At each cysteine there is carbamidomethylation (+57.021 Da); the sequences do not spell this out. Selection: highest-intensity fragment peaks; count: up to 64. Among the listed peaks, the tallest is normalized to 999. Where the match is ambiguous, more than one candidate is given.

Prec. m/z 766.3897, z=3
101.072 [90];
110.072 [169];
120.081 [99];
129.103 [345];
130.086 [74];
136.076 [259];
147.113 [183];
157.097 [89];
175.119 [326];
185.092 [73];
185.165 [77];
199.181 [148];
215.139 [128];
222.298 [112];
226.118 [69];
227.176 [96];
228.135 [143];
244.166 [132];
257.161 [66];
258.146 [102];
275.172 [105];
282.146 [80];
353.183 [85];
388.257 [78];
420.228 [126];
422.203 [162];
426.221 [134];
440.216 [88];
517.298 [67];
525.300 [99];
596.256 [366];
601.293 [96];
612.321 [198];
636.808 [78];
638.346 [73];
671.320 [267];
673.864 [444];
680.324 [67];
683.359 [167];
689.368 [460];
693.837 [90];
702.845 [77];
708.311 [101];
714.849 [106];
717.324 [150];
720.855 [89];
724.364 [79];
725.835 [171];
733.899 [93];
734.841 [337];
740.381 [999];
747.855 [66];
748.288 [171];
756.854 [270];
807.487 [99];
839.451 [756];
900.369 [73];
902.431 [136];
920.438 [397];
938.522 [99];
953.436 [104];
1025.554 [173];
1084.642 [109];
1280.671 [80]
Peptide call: SPLDKDTYPPSASVVGASVGGHR
Est. probability: 0.99
Not ruled out: nothing close
Monoisotopic mass: 2296.1448 Da | Intensity explained: 53% | Bonds covered: 12 of 22 | From protein: RNA-binding protein 15 (RBM15, Q96T37) | Residues: 259-281 | Organism: Homo sapiens | Observed mass: 2296.147 Da
What each peak is:
mz,ion
110.072,Imm-H
136.076,Imm-Y
157.097,a2
175.119,y1
185.092,b2
228.135,int VGA
258.146,int ASV
282.146,int PPS
353.183,int PPSA
420.228,y9++
426.221,y4
440.216,int PPSAS
601.293,b11++
612.321,y6
636.808,b12++
671.320,b13-H2O++
680.324,b13++
683.359,y7
689.368,y15++
720.855,b14-H2O++
740.381,y8
839.451,y9
902.431,b8-H2O
920.438,b8
938.522,y10
1025.554,y11
1280.671,y14

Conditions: Sampled organism(s): Homo sapiens. The sample: material: bladder tissue; method: LC-MS/MS, Q Exactive HF. Peptides were generated by digestion with trypsin. The method of fragmentation was HCD.